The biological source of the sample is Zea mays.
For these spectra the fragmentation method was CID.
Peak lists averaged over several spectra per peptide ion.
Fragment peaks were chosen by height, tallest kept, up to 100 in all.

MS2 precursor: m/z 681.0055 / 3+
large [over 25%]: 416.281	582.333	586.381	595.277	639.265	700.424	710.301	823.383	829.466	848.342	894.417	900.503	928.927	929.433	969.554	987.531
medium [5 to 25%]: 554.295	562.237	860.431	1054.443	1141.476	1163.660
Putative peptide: AIDSAHVEAC(cam)SAENGIGLVK
Match confidence: confident
PTMs: carbamidomethylation on C10
Chemical formula: C85H141N25O31S
Calculated monoisotopic mass: 2039.9946 Da
Explained intensity: 72%
Cleavages seen: 10 of 19
Stretches of unproven order: A1-I2, D3-H6, V7-E8, G15-I16, G17-K20
Fragment assignments:
416.28: y_4
586.38: y_6
700.42: y_7
829.47: y_8
900.50: y_9
987.53: y_10
928.93: y_18²⁺
595.28: b_6
823.38: b_8
894.42: b_9
1054.44: b_10
1141.48: b_11
562.24: b_11-H2O²⁺
929.43: y_18²⁺ iso1